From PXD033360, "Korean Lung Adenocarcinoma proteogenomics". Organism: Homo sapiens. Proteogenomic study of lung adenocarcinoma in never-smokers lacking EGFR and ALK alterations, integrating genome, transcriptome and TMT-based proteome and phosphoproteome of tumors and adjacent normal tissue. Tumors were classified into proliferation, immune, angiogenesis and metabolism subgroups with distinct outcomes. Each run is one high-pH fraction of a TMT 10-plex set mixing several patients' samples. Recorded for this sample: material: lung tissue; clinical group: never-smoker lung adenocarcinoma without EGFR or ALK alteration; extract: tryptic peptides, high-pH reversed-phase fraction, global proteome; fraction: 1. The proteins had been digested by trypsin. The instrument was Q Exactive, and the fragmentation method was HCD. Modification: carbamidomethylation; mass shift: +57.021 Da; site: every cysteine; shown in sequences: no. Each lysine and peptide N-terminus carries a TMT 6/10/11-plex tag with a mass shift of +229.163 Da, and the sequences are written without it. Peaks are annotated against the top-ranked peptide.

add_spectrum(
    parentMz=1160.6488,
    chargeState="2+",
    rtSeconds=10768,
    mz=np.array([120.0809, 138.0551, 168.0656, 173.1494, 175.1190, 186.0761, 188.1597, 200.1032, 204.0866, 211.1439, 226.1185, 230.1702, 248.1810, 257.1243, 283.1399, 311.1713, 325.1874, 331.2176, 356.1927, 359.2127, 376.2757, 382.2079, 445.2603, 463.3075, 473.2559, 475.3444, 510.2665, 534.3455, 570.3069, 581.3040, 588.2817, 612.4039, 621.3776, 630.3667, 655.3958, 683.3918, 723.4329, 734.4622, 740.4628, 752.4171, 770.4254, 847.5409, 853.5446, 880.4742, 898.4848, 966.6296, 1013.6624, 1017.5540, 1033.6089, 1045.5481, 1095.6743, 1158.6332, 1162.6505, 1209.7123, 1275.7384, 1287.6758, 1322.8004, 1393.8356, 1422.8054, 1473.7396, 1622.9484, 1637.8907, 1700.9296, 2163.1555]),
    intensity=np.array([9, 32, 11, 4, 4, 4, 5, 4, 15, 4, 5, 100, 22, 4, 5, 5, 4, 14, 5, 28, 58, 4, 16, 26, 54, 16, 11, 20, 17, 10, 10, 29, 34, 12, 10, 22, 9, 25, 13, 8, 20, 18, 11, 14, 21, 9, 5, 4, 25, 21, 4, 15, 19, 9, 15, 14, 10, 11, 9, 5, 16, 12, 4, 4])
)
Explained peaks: 376.2757 [y1], 463.3075 [y2], 534.3455 [y3], 621.3776 [y4], 734.4622 [y5], 847.5409 [y6], 1033.6089 [y8], 1162.6505 [y9], 1275.7384 [y10], 1422.8054 [y11], 1637.8907 [y13], 359.2127 [b1], 473.2559 [b2], 570.3069 [b3], 683.3918 [b4], 770.4254 [b5], 898.4848 [b6], 1045.5481 [b7], 1158.6332 [b8], 1287.6758 [b9], 1473.7396 [b11], 752.4171 [b5-H2O], 880.4742 [b6-H2O], 331.2176 [a1], 445.2603 [a2], 655.3958 [a4], 1017.5540 [a7], 211.1439 [PL internal], 325.1874 [NPL internal], 120.0809 [immonium F], 230.1702 [whole tag]
First choice: ENPLSQFLEGEILSASK - 0.99
PTMs: only the fixed ones
Molecular formula: C98[13C]8H172N22[15N]2O33
Monoisotopic mass: 2319.2728 Da
Mass error: +4.4 ppm
Share of listed intensity explained: 67%
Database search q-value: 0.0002
Species: Homo sapiens